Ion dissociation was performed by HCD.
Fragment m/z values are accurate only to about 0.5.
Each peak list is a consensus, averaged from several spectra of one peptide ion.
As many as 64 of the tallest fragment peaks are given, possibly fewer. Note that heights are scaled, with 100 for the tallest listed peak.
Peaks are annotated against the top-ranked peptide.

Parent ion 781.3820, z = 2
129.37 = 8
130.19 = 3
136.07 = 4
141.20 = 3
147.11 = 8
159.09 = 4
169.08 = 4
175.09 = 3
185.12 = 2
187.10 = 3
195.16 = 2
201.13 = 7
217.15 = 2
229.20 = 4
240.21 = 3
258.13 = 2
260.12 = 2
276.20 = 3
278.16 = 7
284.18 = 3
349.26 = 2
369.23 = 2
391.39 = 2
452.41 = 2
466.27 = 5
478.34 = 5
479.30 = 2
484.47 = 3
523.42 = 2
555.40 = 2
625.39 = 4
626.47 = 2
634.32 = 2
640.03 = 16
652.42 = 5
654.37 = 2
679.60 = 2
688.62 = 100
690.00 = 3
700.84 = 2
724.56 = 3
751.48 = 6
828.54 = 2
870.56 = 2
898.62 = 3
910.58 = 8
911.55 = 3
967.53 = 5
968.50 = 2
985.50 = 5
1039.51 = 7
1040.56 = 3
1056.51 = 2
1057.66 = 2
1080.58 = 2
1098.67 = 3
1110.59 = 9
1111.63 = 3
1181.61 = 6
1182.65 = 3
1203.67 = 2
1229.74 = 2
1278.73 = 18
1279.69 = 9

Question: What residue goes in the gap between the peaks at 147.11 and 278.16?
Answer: For a gap of 131.05, the match is methionine (M), with residue mass 131.04.

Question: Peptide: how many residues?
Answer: It has 15 residues.

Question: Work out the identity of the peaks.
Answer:
688.62: y13 2+
1278.73: y12
640.03: y12 2+
1110.59: y10
1279.69: y12 isotope
147.11: y1
910.58: y8
1039.51: y9
278.16: y2
1181.61: y11
478.34: y4
652.42: b7
625.39: y5
159.09: a2
169.08: b2-H2O
187.10: b2
724.56: y6
1111.63: y10 isotope
1040.56: y9 isotope
284.18: b3
1182.65: y11 isotope
911.55: y8 isotope
626.47: y5 isotope
260.12: y2-H2O
523.42: b6
479.30: y4 isotope
634.32: b7-H2O

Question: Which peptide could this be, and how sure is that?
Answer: DAPPAAEGEVFSLMK
Match confidence: confident, 99%

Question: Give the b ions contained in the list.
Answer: b2, b3, b6 and b7.

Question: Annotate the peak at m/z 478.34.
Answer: Identity of m/z 478.34: y4 - the last 4 residues (SLMK), charge 1+.

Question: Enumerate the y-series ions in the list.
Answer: y1, y2, y4, y5, y6, y8, y9, y10, y11, y12 and y13.

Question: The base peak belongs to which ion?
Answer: What appears at m/z 688.62 is y13 2+, namely the last 13 residues (PPAAEGEVFSLMK), charge 2+.